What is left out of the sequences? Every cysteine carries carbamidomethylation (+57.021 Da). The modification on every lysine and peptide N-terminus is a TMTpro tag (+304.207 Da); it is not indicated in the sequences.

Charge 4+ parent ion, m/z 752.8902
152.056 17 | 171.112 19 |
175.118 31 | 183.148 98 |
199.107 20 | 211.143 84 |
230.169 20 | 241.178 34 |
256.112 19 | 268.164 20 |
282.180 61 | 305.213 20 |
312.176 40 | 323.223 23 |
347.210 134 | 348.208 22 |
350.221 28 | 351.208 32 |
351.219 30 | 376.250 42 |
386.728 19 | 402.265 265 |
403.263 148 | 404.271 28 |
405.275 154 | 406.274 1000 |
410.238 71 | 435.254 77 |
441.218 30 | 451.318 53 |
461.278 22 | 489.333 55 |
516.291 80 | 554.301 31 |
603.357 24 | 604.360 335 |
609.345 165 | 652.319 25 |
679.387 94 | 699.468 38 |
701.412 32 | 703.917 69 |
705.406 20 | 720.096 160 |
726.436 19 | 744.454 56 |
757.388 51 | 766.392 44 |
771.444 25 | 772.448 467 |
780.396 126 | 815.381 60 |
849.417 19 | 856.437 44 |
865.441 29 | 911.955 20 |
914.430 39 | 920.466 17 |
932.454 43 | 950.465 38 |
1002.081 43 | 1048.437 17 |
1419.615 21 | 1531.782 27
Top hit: ALDPAPLAQPTPLGSVQTS[+79.9663]PELEHR
Match confidence: highly likely
Modified residues: phosphorylation on S19
Elemental formula: C123[13C]7H212N33[15N]2O44P
Error: -0.8 ppm
Share of listed intensity explained: 34%
Bond coverage: 14 of 24
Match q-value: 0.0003
Precursor neutral mass: 3007.532 Da
Residues the ladder does not order: P6-Q9, P10-T11, P12-L13, G14-Q17, T18-S19, P20-E21
Labelled peaks:
772.45  b5
604.36  b3
780.40  y6
410.24  int PLAQ
282.18  int APL
815.38  y14^2
744.45  a5
489.33  b2
766.39  y14-H3PO4^2
376.25  b1
312.18  y2
914.43  y16^2
950.47  y8-H3PO4
701.41  b4
175.12  y1
554.30  y4
441.22  y3
865.44  y16-H3PO4^2
1531.78  y14-H3PO4
1419.62  y12
268.16  int PLG
305.21  tag ion
849.42  y7-H3PO4
1048.44  y8

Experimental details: The sample: fraction: 1. Protein digestion was performed with trypsin. Acquired with HCD fragmentation.